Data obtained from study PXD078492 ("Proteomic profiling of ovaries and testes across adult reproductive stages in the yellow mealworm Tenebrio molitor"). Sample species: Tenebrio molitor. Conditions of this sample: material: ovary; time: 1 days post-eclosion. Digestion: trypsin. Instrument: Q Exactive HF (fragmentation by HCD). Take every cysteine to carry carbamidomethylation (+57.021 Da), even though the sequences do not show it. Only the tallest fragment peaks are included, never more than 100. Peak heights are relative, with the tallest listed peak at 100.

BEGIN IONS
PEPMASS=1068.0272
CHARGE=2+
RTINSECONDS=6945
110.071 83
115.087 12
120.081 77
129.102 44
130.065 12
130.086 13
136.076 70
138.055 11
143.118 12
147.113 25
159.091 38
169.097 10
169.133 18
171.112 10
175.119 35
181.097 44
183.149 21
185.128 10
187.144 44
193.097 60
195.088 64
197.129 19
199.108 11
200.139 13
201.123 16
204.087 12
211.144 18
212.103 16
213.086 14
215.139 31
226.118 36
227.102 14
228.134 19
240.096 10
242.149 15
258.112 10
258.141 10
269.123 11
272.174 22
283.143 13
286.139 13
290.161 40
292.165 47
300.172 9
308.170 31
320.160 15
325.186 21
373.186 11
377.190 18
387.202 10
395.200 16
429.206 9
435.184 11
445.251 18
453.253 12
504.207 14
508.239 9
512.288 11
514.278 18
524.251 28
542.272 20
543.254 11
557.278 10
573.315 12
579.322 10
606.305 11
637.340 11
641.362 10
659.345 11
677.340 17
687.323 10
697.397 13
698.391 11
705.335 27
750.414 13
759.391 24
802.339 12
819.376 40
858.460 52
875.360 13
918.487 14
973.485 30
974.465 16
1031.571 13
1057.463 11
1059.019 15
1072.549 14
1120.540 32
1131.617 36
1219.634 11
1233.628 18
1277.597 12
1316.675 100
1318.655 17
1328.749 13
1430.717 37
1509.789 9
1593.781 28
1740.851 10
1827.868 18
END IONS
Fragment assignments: 175.119 -> y1; 445.251 -> y4; 573.315 -> y5; 759.391 -> y6; 858.460 -> y7; 973.485 -> y8; 1072.549 -> y9; 1219.634 -> y10; 1316.675 -> y11; 1430.717 -> y12; 1593.781 -> y13; 1740.851 -> y14; 1827.868 -> y15; 195.088 -> b2; 308.170 -> b3; 395.200 -> b4; 542.272 -> b5; 705.335 -> b6; 819.376 -> b7; 1277.597 -> b11; 290.161 -> b3-H2O; 377.190 -> b4-H2O; 687.323 -> b6-H2O; 514.278 -> a5; 677.340 -> a6; 1059.019 -> p-H2O²⁺; 143.118 -> internal GL-CO; 171.112 -> internal GL; 201.123 -> internal LS; 212.103 -> internal NP; 110.071 -> immonium H; 120.081 -> immonium F; 136.076 -> immonium Y; 159.091 -> immonium W
Candidate sequences:
* HGLSFYNPFVDVWQGVNR: very high
PTMs: none | Monoisotopic mass: 2134.0385 Da | Matched intensity: 48% | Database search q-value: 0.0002 | Organism: Tenebrio molitor | Order not fixed by the main ion series: H1-G2, G15-N17